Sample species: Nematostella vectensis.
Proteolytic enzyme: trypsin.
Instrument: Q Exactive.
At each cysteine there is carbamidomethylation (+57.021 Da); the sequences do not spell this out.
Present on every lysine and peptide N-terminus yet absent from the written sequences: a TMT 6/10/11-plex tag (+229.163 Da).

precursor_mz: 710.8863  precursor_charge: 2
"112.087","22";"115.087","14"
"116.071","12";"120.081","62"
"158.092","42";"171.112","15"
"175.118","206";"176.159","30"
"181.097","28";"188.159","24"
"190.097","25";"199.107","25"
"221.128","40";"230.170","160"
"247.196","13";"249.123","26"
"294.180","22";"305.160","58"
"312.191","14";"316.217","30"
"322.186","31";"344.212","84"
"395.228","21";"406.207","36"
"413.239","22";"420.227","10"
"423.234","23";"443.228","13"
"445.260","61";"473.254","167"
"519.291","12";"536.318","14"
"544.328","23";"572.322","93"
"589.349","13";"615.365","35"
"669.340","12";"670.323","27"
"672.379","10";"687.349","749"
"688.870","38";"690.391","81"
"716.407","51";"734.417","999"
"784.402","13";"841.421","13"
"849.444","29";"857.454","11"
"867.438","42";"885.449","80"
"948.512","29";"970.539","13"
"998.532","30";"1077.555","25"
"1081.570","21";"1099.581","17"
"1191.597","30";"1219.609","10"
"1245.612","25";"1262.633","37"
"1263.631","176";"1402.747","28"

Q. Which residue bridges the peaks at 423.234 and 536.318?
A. Gap 113.084: leucine or isoleucine (L/I), residue mass 113.084.

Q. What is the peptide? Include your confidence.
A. NEVDPTLTFR
Estimated confidence: near certain, 99%

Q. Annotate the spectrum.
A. 112.087 [R-NH3 immonium]; 120.081 [F immonium]; 158.092 [y1-NH3]; 171.112 [internal-PT-CO]; 175.118 [y1]; 181.097 [internal-PT-H2O]; 199.107 [internal-PT]; 221.128 [internal-TF-CO]; 230.170 [whole tag]; 249.123 [internal-TF]; 294.180 [internal-PTL-H2O]; 305.160 [y2-NH3]; 312.191 [internal-PTL]; 316.217 [a1]; 322.186 [y2]; 344.212 [b1]; 406.207 [y3-NH3]; 413.239 [internal-PTLT]; 423.234 [y3]; 445.260 [a2]; 473.254 [b2]; 519.291 [y4-NH3]; 536.318 [y4]; 544.328 [a3]; 572.322 [b3]; 669.340 [b4-H2O]; 670.323 [b4-NH3]; 687.349 [b4]; 716.407 [y6-H2O]; 734.417 [y6]; 784.402 [b5]; 849.444 [y7]; 857.454 [a6]; 867.438 [b6-H2O]; 885.449 [b6]; 948.512 [y8]; 970.539 [a7]; 998.532 [b7]; 1077.555 [y9]; 1081.570 [b8-H2O]; 1099.581 [b8]

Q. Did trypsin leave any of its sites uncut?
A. No site was missed.

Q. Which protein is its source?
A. Succinate dehydrogenase [ubiquinone] iron-sulfur subunit, mitochondrial (NEMVEDRAFT_v1g181975, A7RU24), residues 83 to 92 (shared; other genes: 1).

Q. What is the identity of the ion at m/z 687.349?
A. The ion at m/z 687.349 is b4, corresponding to the first 4 residues (NEVD), charge 1+.